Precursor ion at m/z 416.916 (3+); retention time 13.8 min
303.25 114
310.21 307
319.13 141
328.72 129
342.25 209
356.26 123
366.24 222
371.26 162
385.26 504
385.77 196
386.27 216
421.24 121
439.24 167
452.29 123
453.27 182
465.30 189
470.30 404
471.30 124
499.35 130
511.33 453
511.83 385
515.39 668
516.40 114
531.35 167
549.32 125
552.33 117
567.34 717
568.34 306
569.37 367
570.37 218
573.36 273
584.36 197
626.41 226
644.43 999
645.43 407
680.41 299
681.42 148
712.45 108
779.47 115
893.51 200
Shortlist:
1. NLKNVIKEKY 99%
PTMs: none
Calculated monoisotopic mass: 1247.7238 Da
Backbone bonds with an ion: 7 of 9
Protein match: Alpha-enolase (ENO1, P06733)
Position in protein: 191-200
Cleavage: one end was not made by the enzyme
Marked peaks:
- 310.21: y2+
- 439.24: y3+
- 567.34: y4+
- 680.41: y5+
- 779.47: y6+
- 893.51: y7+
- 511.33: y8++
- 356.26: b3+
- 569.37: b5+
- 421.24: y3-H2O+
- 549.32: y4-H2O+
- 452.29: b4-H2O+
- 453.27: b4-NH3+
- 470.30: b4+ or b8++
- 568.34: y4+ isotope
- 681.42: y5+ isotope

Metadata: The origin of the sample is Homo sapiens. The sample: material: neural retina; clinical group: healthy (no visual impairment). Digestion protease: chymotrypsin. Instrument = timsTOF Pro 2. Fragment masses are of low resolution, good to about 0.5 m/z.